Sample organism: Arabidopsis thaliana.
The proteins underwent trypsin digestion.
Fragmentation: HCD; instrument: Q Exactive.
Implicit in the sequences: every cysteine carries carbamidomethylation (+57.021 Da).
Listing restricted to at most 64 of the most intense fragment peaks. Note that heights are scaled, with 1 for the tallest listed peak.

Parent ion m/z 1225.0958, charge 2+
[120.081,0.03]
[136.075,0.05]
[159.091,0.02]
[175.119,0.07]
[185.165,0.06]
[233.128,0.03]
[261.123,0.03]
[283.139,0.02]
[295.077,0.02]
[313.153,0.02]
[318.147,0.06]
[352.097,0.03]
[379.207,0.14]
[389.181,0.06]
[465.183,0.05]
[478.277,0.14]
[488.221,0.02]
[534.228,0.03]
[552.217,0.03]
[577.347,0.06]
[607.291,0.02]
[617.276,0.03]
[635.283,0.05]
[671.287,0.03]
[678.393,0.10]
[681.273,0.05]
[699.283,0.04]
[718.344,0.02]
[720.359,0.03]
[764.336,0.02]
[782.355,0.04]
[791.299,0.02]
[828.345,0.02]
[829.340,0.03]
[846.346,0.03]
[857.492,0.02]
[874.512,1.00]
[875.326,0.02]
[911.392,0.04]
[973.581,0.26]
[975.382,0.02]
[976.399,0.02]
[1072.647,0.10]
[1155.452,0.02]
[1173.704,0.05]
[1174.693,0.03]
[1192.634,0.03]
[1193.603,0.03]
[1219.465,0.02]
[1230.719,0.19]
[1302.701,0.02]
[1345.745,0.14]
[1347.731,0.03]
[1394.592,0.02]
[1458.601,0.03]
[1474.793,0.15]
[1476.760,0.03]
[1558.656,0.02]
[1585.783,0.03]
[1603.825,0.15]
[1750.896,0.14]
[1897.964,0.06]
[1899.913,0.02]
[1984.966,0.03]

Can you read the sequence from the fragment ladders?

The precursor has m/z 1225.0958 and charge 2+, which gives a neutral mass of 2448.177 Da.

In the y series, reading runs from the C-terminus and begins at water plus a proton (19.018):
y1 175.119: +156.101 = R
y3 379.207: +204.088 = a mass that would fit F + G
y4 478.277: +99.070 = V
y5 577.347: +99.070 = V
y6 678.393: +101.046 = T
y8 874.512: +196.119 = a mass that would fit P + V
y9 973.581: +99.069 = V
y10 1072.647: +99.066 = V
y11 1173.704: +101.057 = T
y12 1230.719: +57.015 = G
y13 1345.745: +115.026 = D
y14 1474.793: +129.048 = E
y15 1603.825: +129.032 = E
y16 1750.896: +147.071 = F
y17 1897.964: +147.068 = F
Difference between MH+ and the last y ion: 551.22 = an unassigned stretch

b ladder as read from the N-terminus, with a proton (1.007) as the base:
b? 318.147: +317.140 = a mass that would fit M + W
b? 465.183: +147.036 = M(+15.99)
b? 552.217: +87.034 = S
b? 699.283: +147.066 = F
b? 846.346: +147.063 = F
b? 1219.465: +373.119 = an unassigned stretch

Combined: [317.140]M(ox)SFFEEDGTVV[196.119]TVV[204.088]R. These steps give only the mass of each gap.

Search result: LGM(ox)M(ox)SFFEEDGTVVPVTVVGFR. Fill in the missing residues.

LGM(ox) accounts for the 317.140 gap (calc. 317.141).
PV accounts for the 196.119 gap (calc. 196.121).
GF accounts for the 204.088 gap (calc. 204.090).
Peptide mass: 2448.171 Da (calculated).

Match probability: 0.99
Matched peaks:
ion	m/z
y8	874.512
y9	973.581
y12	1230.719
y14	1474.793
y15	1603.825
y3	379.207
y13	1345.745
y4	478.277
y16	1750.896
y10	1072.647
y6	678.393
y1	175.119
b3	318.147
y17	1897.964
y5	577.347
y11	1173.704
b4	465.183
b6-18	681.273
b6-64	635.283
b6	699.283
b7-64	782.355
b8-64	911.392
b7	846.346
b13-18	1458.601
b5	552.217
imm. F	120.081
internal-GM(ox)M(ox)	352.097
a6	671.287
b10	1219.465
y8-17	857.492
b7-18	828.345
internal-M(ox)M(ox)	295.077